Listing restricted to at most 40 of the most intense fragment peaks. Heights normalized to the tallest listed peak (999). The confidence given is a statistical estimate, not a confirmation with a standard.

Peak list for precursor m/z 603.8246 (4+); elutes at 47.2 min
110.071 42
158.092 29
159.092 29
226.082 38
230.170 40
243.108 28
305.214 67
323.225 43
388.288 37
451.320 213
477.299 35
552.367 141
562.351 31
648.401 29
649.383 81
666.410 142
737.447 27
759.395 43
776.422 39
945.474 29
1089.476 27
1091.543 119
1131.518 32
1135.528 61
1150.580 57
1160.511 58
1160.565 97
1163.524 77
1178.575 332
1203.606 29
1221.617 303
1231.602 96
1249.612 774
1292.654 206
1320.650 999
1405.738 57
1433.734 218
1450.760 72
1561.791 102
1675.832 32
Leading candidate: [TMTpro]-GREEWESAALQNANTK[TMTpro]
Assignment confidence: 0.99
Molecular formula: C91[13C]14H168N26[15N]4O34
Calculated mass: 2411.2690 Da
Precursor mass error: +0.1 ppm
Explained intensity: 87%
Bond coverage: 11 of 15
Protein: E3 ubiquitin-protein ligase UBR4 (Ubr4, Q2TL32)
Position in protein: 4911-4926
Organism: Rattus norvegicus
Identified fragments: b9 (1320.650); b8 (1249.612); b7 (1178.575); a8 (1221.617); b10 (1433.734); y1 (451.320); a9 (1292.654); y3 (666.410); y2 (552.367); b6 (1091.543); b11 (1561.791); b7-H2O (1160.565); b8-H2O (1231.602); y3-NH3 (649.383); whole tag (305.214); a7 (1150.580); a10 (1405.738); b4-NH3 (759.395); b4 (776.422); b12 (1675.832); y3-H2O (648.401); b5-NH3 (945.474); imm. W (159.092); QN internal (243.108); y4 (737.447)

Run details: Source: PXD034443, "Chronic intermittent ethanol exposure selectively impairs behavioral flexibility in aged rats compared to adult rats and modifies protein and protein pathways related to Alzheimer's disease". Species: Rattus norvegicus. Sample conditions: material: hippocampus; time: aged (70 weeks old at start); tmt mix: ethanol gavage and water gavage rats; fraction: 20. Proteolysis: trypsin. Instrument | Q Exactive HF.